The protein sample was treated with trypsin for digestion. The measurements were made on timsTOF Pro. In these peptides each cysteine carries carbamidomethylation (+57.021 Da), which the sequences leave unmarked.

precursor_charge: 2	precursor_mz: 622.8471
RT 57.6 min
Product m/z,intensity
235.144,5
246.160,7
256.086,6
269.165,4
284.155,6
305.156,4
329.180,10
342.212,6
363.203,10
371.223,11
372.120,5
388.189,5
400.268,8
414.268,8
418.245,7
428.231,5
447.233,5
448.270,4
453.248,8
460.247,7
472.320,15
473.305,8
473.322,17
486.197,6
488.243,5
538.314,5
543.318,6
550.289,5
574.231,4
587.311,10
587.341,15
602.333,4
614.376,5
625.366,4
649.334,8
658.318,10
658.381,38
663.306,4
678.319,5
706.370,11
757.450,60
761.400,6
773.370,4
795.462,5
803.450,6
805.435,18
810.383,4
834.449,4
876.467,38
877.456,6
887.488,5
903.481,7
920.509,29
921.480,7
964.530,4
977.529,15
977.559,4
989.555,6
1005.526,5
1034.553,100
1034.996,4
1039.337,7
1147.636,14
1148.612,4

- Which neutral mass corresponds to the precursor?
  The neutral mass is 1243.680 Da, from (m/z − 1.00728) × 2.

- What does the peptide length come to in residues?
  12 residues in total.

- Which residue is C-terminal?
  The residue is arginine (R).

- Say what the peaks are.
  342.212 is y3-NH3+, 460.247 is a5+, 472.320 is y4+, 488.243 is b5+, 587.311 is b6+, 587.341 is y5+, 658.381 is y6+, 757.450 is y7+, 773.370 is b8+, 903.481 is y8-NH3+, 920.509 is y8+, 977.529 is y9+, 1034.553 is y10+, 1147.636 is y11+

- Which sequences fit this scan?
  PLGGYVADLLAR
ID confidence: very high

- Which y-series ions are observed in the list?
  y4, y5, y6, y7, y8, y9, y10 and y11.

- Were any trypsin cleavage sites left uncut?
  None.

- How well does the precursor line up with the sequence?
  Calc. m/z 622.8535, error -10.3 ppm.

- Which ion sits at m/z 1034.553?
  m/z 1034.553: y10+, the last 10 residues (GGYVADLLAR), charge 1+.